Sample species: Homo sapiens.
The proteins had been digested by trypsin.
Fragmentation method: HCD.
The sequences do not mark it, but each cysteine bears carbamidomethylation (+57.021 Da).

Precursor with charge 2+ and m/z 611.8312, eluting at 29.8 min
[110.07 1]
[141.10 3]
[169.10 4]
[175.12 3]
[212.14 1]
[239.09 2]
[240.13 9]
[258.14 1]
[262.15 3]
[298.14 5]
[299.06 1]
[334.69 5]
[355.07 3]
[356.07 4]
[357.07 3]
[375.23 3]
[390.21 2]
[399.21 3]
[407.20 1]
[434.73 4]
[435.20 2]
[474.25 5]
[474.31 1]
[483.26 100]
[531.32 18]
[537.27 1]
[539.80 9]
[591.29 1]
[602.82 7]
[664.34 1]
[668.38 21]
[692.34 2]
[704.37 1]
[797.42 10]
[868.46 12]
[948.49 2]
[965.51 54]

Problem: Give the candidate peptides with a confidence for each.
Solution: GSLPAEHGVLSR - 99%

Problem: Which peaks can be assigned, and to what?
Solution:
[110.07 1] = imm(H)
[141.10 3] = PA-CO internal
[169.10 4] = PA internal
[175.12 3] = y1
[212.14 1] = ?
[239.09 2] = ?
[240.13 9] = b3-H2O
[258.14 1] = b3
[262.15 3] = y2
[298.14 5] = PAE internal
[299.06 1] = ?
[334.69 5] = y6^2
[355.07 3] = ?
[356.07 4] = ?
[357.07 3] = ?
[375.23 3] = y3
[390.21 2] = y7-H2O^2
[399.21 3] = y7^2
[407.20 1] = ?
[434.73 4] = y8^2
[435.20 2] = PAEH internal
[474.25 5] = y9-H2O^2
[474.31 1] = ?
[483.26 100] = y9^2
[531.32 18] = y5
[537.27 1] = b6-H2O
[539.80 9] = y10^2
[591.29 1] = PAEHGV internal
[602.82 7] = prec-H2O^2
[664.34 1] = a7
[668.38 21] = y6
[692.34 2] = b7
[704.37 1] = ?
[797.42 10] = y7
[868.46 12] = y8
[948.49 2] = y9-NH3
[965.51 54] = y9

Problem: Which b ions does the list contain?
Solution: b3 and b7.